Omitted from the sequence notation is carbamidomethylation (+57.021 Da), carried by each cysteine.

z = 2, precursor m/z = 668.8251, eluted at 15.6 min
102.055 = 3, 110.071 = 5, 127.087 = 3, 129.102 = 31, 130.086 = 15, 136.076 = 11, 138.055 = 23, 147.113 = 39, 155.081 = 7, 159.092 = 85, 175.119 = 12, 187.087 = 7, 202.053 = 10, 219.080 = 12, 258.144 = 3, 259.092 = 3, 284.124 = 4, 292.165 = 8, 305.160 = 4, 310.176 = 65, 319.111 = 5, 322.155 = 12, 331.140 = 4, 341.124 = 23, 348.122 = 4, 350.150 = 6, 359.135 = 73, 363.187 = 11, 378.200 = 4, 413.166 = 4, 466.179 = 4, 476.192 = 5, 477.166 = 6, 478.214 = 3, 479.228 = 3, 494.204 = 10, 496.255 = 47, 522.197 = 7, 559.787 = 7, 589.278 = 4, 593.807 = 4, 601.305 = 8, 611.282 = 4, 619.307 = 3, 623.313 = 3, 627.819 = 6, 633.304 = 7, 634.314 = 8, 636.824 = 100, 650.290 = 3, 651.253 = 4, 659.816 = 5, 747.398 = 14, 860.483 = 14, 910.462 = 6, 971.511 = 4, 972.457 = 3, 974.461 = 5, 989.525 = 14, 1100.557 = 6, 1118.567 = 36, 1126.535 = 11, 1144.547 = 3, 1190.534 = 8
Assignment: AM(ox)EEILRDSEK (confidence 0.99)
PTMs: oxidation on M2; Chemical formula: C54H93N15O22S; Theoretical neutral mass: 1335.6340 Da; Precursor error: +1.2 ppm; Intensity explained: 46%; Bonds covered: 9 of 10; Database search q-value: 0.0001; Species: Homo sapiens
Assignments:
102.055 = 3 = immonium E, 110.071 = 5 = n/a, 127.087 = 3 = n/a, 129.102 = 31 = y1-H2O, 130.086 = 15 = y1-NH3, 136.076 = 11 = n/a, 138.055 = 23 = n/a, 147.113 = 39 = y1, 155.081 = 7 = b2-CH4SO, 159.092 = 85 = n/a, 175.119 = 12 = n/a, 187.087 = 7 = n/a, 202.053 = 10 = n/a, 219.080 = 12 = b2, 258.144 = 3 = y2-H2O, 259.092 = 3 = n/a, 284.124 = 4 = b3-CH4SO, 292.165 = 8 = n/a, 305.160 = 4 = n/a, 310.176 = 65 = n/a, 319.111 = 5 = n/a, 322.155 = 12 = n/a, 331.140 = 4 = n/a, 341.124 = 23 = n/a, 348.122 = 4 = b3, 350.150 = 6 = n/a, 359.135 = 73 = n/a, 363.187 = 11 = y3, 378.200 = 4 = n/a, 413.166 = 4 = b4-CH4SO, 466.179 = 4 = n/a, 476.192 = 5 = n/a, 477.166 = 6 = b4, 478.214 = 3 = y4, 479.228 = 3 = n/a, 494.204 = 10 = n/a, 496.255 = 47 = n/a, 522.197 = 7 = n/a, 559.787 = 7 = y9^2, 589.278 = 4 = n/a, 593.807 = 4 = n/a, 601.305 = 8 = y10-CH4SO^2, 611.282 = 4 = n/a, 619.307 = 3 = n/a, 623.313 = 3 = n/a, 627.819 = 6 = n/a, 633.304 = 7 = y10^2, 634.314 = 8 = y5, 636.824 = 100 = precursor-CH4SO^2, 650.290 = 3 = n/a, 651.253 = 4 = n/a, 659.816 = 5 = precursor-H2O^2, 747.398 = 14 = y6, 860.483 = 14 = y7, 910.462 = 6 = b8-CH4SO, 971.511 = 4 = y8-H2O, 972.457 = 3 = n/a, 974.461 = 5 = b8, 989.525 = 14 = y8, 1100.557 = 6 = y9-H2O, 1118.567 = 36 = y9, 1126.535 = 11 = b10-CH4SO, 1144.547 = 3 = n/a, 1190.534 = 8 = b10

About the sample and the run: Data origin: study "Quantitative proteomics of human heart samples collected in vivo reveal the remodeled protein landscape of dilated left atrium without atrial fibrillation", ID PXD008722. organism=Homo sapiens. Conditions of this sample: material: right atrium biopsy; clinical group: mitral valve regurgitation; fraction: 6. Proteins were subjected to digestion with trypsin. Which instrument and fragmentation? Q Exactive and HCD.